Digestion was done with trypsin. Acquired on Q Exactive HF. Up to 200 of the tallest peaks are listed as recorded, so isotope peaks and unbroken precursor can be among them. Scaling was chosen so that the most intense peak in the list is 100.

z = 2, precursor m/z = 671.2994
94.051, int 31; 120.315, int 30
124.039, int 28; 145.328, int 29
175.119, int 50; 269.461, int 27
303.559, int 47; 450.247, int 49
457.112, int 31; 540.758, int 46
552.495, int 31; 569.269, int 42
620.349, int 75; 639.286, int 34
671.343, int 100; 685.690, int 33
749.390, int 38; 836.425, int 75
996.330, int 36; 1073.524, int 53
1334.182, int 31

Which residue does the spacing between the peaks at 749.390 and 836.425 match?
The residue mass of serine (S) is 87.032, which matches the gap of 87.035.

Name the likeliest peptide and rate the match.
GM[Oxidation]GPM[Oxidation]SEAVQFR, 99%

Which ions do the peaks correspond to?
- 175.119: y1
- 450.247: y3
- 540.758: y9^2+
- 569.269: y10^2+
- 620.349: y5
- 749.390: y6
- 836.425: y7

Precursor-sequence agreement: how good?
The m/z calculates to 671.2999, so the error is -0.8 ppm.

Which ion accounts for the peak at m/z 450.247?
m/z 450.247 is due to y3, that is, the last 3 residues (QFR), charge 1+.

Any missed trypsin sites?
None present.

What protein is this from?
Neogenin (NEO1, F1MNL4), residues 1038 to 1049.